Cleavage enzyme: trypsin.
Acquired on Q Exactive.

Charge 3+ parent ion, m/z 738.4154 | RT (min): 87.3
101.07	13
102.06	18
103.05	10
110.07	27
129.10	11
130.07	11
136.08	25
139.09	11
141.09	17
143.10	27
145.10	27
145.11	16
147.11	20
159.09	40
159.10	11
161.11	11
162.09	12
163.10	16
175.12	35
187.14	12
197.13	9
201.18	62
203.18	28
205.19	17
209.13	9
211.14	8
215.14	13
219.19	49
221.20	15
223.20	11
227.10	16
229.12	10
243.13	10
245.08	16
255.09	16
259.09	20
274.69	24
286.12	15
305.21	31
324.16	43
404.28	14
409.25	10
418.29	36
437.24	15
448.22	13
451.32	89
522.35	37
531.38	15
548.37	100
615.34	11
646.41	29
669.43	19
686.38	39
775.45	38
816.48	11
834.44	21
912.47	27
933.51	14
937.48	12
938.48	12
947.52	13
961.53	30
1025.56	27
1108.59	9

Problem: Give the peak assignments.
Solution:
ion	m/z
y1 +K(itraq8)	451.32
y2 +P	548.37
y2^2	274.69
b1 +(itraq8)-L	418.29
b2 +L	531.38
b3 +D	646.41
b4 +E	775.45
b5 +W	961.53
b6 +F	1108.59
immonium E	102.06
immonium W	159.09
tag ion	305.21

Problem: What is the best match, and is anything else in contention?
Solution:
- (itraq8)-LLDEWFTLDEVPK(itraq8): near certain

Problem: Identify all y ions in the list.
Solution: y1 and y2.

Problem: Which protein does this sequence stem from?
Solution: Extended synaptotagmin-2 (ESYT2, A0FGR8), residues 484 to 496.

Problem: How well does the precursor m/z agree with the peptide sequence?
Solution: Using the theoretical m/z of 738.4153, one obtains an error of +0.1 ppm.

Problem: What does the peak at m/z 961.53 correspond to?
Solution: The ion observed at m/z 961.53 is b5. It represents the first 5 residues (LLDEW), charge 1+.